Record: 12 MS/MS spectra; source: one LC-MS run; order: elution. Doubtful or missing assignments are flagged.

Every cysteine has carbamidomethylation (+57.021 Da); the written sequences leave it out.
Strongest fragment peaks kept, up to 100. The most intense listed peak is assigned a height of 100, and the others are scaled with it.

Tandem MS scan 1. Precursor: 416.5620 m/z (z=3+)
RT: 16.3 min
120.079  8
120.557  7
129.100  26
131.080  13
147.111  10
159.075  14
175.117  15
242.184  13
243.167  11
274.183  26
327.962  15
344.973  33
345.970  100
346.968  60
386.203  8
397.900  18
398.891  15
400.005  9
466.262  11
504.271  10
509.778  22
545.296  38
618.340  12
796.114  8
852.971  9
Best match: GTASTLTRGEVR [90%]
PTMs: none
Chemical formula: C50H90N18O19
Neutral mass: 1246.664 Da
Matched peaks: a2 at 131.080; b2 at 159.075; y1 at 175.117; y2 at 274.183; y8²⁺ at 466.262; y9²⁺ at 509.778; y10²⁺ at 545.296

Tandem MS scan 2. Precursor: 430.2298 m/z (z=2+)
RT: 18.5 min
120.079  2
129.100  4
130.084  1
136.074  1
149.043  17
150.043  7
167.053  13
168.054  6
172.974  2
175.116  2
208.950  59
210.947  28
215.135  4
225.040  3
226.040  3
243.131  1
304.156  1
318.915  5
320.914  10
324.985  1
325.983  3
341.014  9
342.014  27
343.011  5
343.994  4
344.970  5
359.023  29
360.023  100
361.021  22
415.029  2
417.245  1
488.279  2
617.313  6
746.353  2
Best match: LEEAIER [90%]
PTMs: none
Chemical formula: C36H62N10O14
Neutral mass: 858.445 Da
Matched peaks: y1 at 175.116; a2 at 215.135; b2 at 243.131; y2 at 304.156; y3 at 417.245; y4 at 488.279; y5 at 617.313; y6 at 746.353

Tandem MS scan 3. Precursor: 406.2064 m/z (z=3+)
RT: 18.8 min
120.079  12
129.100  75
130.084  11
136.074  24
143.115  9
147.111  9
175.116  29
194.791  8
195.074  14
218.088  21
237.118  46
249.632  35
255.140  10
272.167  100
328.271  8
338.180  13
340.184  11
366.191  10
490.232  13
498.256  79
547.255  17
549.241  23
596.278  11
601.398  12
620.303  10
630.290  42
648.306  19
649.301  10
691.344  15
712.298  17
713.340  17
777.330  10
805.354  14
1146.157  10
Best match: ARFDGTAPEPR [99%]
PTMs: none
Chemical formula: C52H81N17O17
Neutral mass: 1215.597 Da
Matched peaks: immonium F at 120.079; y1 at 175.116; y4²⁺ at 249.632; y2-NH3 at 255.140; y2 at 272.167; b4 at 490.232; y4 at 498.256; b5 at 547.255; a6 at 620.303; b6-H2O at 630.290; b6 at 648.306

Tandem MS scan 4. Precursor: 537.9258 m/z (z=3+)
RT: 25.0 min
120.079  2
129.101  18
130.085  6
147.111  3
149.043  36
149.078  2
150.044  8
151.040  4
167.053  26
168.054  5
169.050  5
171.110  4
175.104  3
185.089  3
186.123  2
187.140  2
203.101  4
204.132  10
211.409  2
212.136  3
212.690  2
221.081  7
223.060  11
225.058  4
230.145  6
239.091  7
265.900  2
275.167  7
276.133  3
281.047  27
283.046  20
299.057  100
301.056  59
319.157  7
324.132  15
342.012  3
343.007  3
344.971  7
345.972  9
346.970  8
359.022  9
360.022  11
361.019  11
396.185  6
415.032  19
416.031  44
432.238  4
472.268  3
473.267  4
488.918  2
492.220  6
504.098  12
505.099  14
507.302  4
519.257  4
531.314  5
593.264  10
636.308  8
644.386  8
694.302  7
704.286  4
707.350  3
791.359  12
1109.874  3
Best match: M(ox)KFNVANPTTGCQK [90%]
PTMs: oxidation on M1
Chemical formula: C67H110N20O22S2
Neutral mass: 1610.756 Da
Matched peaks: immonium F at 120.079; y1-H2O at 129.101; y1-NH3 at 130.085; y1 at 147.111; b3-H2O²⁺ at 203.101; b2-CH4SO at 212.136; y2 at 275.167; b2 at 276.133; y7²⁺ at 396.185; y4 at 492.220; y5 at 593.264; b5 at 636.308; y6 at 694.302; b6 at 707.350; y7 at 791.359

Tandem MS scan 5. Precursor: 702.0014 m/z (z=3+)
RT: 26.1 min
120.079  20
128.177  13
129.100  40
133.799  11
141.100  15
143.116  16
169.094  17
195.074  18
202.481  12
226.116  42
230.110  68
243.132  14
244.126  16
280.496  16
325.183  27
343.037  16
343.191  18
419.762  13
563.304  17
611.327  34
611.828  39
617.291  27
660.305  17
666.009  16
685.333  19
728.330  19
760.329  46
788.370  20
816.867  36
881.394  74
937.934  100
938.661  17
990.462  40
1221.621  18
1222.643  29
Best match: TQLEITQNNQEEEERSR [90%]
PTMs: none
Chemical formula: C83H138N28O36
Neutral mass: 2102.982 Da
Matched peaks: b2 at 230.110; b3-H2O at 325.183; b3 at 343.191; y12²⁺ at 760.329; y13²⁺ at 816.867; y14²⁺ at 881.394; y15²⁺ at 937.934

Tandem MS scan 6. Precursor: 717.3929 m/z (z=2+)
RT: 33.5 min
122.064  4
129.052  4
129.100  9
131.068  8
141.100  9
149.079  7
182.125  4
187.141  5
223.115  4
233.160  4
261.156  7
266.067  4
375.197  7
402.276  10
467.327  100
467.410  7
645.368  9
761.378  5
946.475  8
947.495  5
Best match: LFNLGKEDDVRK [90%]
PTMs: none
Chemical formula: C63H104N18O20
Neutral mass: 1432.771 Da
Matched peaks: a2 at 233.160; b2 at 261.156; b3 at 375.197; y3 at 402.276; y6 at 761.378

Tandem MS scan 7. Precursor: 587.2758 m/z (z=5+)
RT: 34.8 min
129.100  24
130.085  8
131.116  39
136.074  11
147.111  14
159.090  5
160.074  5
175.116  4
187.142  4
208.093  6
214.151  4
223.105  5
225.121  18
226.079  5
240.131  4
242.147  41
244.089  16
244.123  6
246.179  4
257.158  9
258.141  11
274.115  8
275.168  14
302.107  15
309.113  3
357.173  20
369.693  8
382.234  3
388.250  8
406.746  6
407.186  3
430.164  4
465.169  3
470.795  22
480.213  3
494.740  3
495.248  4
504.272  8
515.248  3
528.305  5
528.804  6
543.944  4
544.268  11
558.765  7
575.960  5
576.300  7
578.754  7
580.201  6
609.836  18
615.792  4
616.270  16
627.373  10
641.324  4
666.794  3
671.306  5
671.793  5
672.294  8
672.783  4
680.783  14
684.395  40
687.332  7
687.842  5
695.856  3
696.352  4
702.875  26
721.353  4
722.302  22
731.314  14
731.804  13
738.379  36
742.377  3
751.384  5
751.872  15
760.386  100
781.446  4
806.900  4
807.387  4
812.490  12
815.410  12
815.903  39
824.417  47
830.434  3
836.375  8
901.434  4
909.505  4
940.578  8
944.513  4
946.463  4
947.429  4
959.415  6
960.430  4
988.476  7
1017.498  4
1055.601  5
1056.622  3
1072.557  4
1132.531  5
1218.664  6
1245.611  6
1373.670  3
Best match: SRGTEQYHSQGETLQNGASYPHSLER [90%]
PTMs: none
Chemical formula: C122H186N40O45
Neutral mass: 2931.343 Da
Matched peaks: immonium Y at 136.074; y1 at 175.116; y4-NH3²⁺ at 244.123; y6²⁺ at 369.693; b8²⁺ at 480.213; y8²⁺ at 494.740; y4 at 504.272; y10²⁺ at 558.765; b10-H2O²⁺ at 578.754; y11²⁺ at 615.792; b11²⁺ at 616.270; y5 at 641.324; y12-NH3²⁺ at 671.306; b12-H2O²⁺ at 671.793; b12-H2O²⁺ isotope at 672.294; b12²⁺ at 680.783; y6-NH3 at 721.353; b13-H2O²⁺ at 722.302; b13²⁺ at 731.314; y6 at 738.379; y7 at 901.434; b8 at 959.415; y8 at 988.476
Another precursor seems to contribute: IQDWYDKKGPAAIQK, charge 3, m/z 587.65; its peaks: y1 at 147.111; b2 at 242.147; y2 at 275.168; b3 at 357.173; y3 at 388.250; y6 at 627.373; y7 at 684.395; y8 at 812.490; y9 at 940.578; y10 at 1055.601; y11 at 1218.664; b12 at 1373.670

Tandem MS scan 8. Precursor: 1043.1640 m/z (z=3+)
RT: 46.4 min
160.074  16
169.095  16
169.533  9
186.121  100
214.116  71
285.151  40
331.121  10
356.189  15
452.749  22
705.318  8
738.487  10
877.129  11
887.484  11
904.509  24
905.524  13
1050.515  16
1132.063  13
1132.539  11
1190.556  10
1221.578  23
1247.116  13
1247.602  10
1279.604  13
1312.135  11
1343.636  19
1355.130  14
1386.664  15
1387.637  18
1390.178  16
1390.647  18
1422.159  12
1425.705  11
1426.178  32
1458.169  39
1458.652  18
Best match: NVAASQDDNIVLM(ox)NQYNTSEPPPNAPRR [90%]
PTMs: oxidation on M13
Chemical formula: C130H207N41O47S
Neutral mass: 3126.470 Da
Matched peaks: AP internal at 169.095; a2 at 186.121; b2 at 214.116; b3 at 285.151; SQD internal at 331.121; b4 at 356.189; y8²⁺ at 452.749; y8-NH3 at 887.484; y8 at 904.509; y18²⁺ at 1050.515; y21²⁺ at 1221.578; y24²⁺ at 1386.664; b13 at 1387.637; y25²⁺ at 1422.159

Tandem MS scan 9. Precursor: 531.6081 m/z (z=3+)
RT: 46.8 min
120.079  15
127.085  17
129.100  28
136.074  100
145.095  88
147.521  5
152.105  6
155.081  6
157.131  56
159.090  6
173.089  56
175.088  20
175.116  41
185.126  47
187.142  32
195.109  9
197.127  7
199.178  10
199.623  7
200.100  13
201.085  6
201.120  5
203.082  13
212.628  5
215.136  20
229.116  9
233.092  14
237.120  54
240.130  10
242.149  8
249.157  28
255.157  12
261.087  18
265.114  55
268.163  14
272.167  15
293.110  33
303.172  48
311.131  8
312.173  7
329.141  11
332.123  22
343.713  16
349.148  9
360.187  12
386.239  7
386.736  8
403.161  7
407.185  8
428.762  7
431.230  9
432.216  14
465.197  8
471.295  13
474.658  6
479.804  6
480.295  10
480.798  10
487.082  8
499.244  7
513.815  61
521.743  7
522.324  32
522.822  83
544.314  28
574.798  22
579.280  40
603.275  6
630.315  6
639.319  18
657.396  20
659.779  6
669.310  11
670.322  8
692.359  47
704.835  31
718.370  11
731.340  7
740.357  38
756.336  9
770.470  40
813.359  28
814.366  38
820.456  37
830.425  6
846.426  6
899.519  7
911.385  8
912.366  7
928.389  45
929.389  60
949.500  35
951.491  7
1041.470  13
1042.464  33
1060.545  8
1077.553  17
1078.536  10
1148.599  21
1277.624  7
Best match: IAMEAQEKLFEQR [99%]
PTMs: none
Chemical formula: C69H113N19O22S
Neutral mass: 1591.802 Da
Matched peaks: immonium F at 120.079; a2 at 157.131; y1 at 175.116; b2 at 185.126; y2 at 303.172; EAQ-H2O internal at 311.131; EAQ internal at 329.141; AME internal at 332.123; AMEA internal at 403.161; y3 at 432.216; b9-NH3²⁺ at 499.244; y9²⁺ at 574.798; y4 at 579.280; y10-H2O²⁺ at 630.315; y10²⁺ at 639.319; y5 at 692.359; y11²⁺ at 704.835; y12-H2O²⁺ at 731.340; y12²⁺ at 740.357; y6 at 820.456; y7 at 949.500; y8 at 1077.553; y9 at 1148.599; y10 at 1277.624
Another precursor seems to contribute: TALTYIDGSGNWHR, charge 3, m/z 530.93; its peaks: b2 at 173.089; y2 at 312.173; y5 at 669.310; y7 at 813.359; y8 at 928.389; y9 at 1041.470

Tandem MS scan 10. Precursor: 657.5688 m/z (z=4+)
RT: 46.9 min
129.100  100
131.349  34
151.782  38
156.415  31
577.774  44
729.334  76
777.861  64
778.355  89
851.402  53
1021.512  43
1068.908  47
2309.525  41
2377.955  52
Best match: SRLGNELSESPSFSDGLHSSEHVR [60%]; or none of these [40%]
Neutral mass: 2626.246 Da
Matched peaks: y13²⁺ at 729.334; y14²⁺ at 777.861; y7 at 851.402; y9 at 1021.512

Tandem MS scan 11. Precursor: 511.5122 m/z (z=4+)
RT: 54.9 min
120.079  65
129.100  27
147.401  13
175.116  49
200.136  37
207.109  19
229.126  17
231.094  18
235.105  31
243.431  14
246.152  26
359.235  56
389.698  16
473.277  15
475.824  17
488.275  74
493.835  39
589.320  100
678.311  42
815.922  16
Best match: NIKHNGNISFDDVTEIAR [90%]
PTMs: none
Chemical formula: C87H139N27O30
Neutral mass: 2042.020 Da
Matched peaks: immonium F at 120.079; y1 at 175.116; a2 at 200.136; SF-CO internal at 207.109; y2-NH3 at 229.126; TE internal at 231.094; SF internal at 235.105; y2 at 246.152; y3 at 359.235; b7²⁺ at 389.698; y4 at 488.275; y5 at 589.320; b12²⁺ at 678.311

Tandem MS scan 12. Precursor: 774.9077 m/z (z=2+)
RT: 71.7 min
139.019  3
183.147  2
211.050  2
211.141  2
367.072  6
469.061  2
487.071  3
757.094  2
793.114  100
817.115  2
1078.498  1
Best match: LPLFGCTDSAQVLK [60%]; or none of these [40%]
Neutral mass: 1547.801 Da
Matched peaks: a2 at 183.147; b2 at 211.141

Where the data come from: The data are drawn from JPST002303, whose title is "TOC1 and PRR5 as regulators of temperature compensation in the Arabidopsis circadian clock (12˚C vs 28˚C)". Taxon: Arabidopsis thaliana. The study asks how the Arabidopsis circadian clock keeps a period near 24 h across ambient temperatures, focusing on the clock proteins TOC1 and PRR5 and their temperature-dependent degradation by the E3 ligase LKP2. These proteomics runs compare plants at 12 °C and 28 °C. The proteins had been digested by trypsin. Tandem mass spectra were obtained on Orbitrap Exploris 480 by means of HCD fragmentation.